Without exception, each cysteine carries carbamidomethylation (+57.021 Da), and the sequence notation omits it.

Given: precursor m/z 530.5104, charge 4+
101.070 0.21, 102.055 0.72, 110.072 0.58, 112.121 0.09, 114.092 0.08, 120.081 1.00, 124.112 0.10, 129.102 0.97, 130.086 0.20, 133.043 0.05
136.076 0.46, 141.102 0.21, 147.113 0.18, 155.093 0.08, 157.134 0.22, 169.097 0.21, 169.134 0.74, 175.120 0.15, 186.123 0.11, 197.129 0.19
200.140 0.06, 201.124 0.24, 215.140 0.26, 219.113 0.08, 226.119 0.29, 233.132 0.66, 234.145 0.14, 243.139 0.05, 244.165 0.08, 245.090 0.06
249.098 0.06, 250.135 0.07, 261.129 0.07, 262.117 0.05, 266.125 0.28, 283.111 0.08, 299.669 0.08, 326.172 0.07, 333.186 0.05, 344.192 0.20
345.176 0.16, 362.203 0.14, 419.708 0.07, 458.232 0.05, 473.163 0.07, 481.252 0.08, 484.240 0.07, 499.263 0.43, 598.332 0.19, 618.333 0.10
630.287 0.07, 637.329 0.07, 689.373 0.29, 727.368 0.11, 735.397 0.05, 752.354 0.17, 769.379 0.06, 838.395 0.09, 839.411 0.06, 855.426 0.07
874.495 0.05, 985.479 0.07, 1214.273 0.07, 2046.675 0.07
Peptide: M[Oxidation]IELNKENFEQEVHQSK - firm, 99%
Modified residues: oxidation on M1; Formula: C90H143N25O32S; Calculated monoisotopic mass: 2118.0052 Da; Precursor mass error: +3.5 ppm; Intensity explained: 54%; Backbone bonds with an ion: 8 of 16; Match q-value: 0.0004; Protein: Thioredoxin (trxA, S5ZZK6); Protein positions: 1-17; Order not fixed by the main ion series: M1-I2, E3-E10
Interpreted peaks:
120.081: imm F
129.102: y1-H2O
102.055: imm E
233.132: a2
110.072: imm H
499.263: y4
101.070: imm Q
130.086: y1-NH3
344.192: y3-H2O
598.332: y5
197.129: b2-CH4SO
147.113: y1
345.176: y3-NH3
234.145: y2
362.203: y3
727.368: y6
299.669: y5 2+
481.252: y4-H2O
419.708: y7-NH3 2+
250.135: y4 2+
855.426: y7
326.172: b3-CH4SO
261.129: b2

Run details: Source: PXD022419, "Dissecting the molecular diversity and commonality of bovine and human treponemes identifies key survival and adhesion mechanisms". Sample conditions: organism: Treponema pedis; material: cell pellet. The peptides result from digestion with trypsin. Data were collected on Q Exactive.